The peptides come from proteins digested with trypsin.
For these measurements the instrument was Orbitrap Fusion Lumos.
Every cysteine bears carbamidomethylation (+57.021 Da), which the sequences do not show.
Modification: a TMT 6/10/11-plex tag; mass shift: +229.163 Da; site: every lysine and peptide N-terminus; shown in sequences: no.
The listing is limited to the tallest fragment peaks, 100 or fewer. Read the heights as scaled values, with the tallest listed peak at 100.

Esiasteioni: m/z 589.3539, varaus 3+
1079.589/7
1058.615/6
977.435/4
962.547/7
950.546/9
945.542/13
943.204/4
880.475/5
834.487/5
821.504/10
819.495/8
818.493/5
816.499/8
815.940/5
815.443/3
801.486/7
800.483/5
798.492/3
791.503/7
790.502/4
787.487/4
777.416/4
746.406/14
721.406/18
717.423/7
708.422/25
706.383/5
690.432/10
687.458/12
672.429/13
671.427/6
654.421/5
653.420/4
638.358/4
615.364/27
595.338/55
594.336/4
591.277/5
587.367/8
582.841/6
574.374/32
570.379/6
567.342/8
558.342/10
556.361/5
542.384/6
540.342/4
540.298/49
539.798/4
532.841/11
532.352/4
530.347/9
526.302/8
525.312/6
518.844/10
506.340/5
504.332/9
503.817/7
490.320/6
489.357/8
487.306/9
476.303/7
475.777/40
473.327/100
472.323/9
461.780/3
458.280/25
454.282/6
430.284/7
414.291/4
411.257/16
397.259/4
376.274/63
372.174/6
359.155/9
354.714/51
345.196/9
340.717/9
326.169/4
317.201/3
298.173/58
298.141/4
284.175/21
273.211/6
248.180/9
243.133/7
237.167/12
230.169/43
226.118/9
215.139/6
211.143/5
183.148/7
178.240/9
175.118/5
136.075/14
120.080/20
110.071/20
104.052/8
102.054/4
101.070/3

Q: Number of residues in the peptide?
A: 11 residues in total.

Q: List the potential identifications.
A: DLHLLEEITPK
Match probability: 99%
Other possibilities: none close

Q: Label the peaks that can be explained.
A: imm E at 102.054 | imm H at 110.071 | internal-IT at 215.139 | tag ion at 230.169 | y2(2+) at 237.167 | internal-LE at 243.133 | b3(2+) at 298.173 | a1 at 317.201 | b1 at 345.196 | b4(2+) at 354.714 | internal-LEE at 372.174 | y1 at 376.274 | b5(2+) at 411.257 | a2 at 430.284 | b2 at 458.280 | y2 at 473.327 | b6(2+) at 475.777 | b7(2+) at 540.298 | y3-18 at 556.361 | a3 at 567.342 | y3 at 574.374 | b3 at 595.338 | b9-18(2+) at 638.358 | y4 at 687.458 | b4 at 708.422 | y5-18 at 798.492 | y5 at 816.499 | b5 at 821.504 | y6 at 945.542 | b6 at 950.546 | b7 at 1079.589